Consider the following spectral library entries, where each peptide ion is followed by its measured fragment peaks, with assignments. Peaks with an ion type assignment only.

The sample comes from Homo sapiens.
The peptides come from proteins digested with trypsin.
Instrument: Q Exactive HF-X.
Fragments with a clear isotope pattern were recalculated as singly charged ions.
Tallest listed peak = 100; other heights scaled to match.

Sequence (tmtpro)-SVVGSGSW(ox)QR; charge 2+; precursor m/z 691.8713
> pico 158.093 intens. 5 y1-NH3
> pico 175.119 intens. 30 y1
> pico 286.152 intens. 9 y2-NH3
> pico 303.178 intens. 5 y2
> pico 305.215 intens. 12 cleaved tag
> pico 392.247 intens. 17 b1
> pico 491.316 intens. 15 b2
> pico 590.384 intens. 11 b3
> pico 647.407 intens. 7 b4
> pico 776.333 intens. 9 y7-NH3
> pico 791.461 intens. 7 b6
> pico 793.359 intens. 15 y7
> pico 860.483 intens. 8 b7-H2O
> pico 878.492 intens. 11 b7
> pico 892.429 intens. 12 y8
> pico 991.498 intens. 12 y9
> pico 1382.734 intens. 100 p
ID confidence: probable, 90%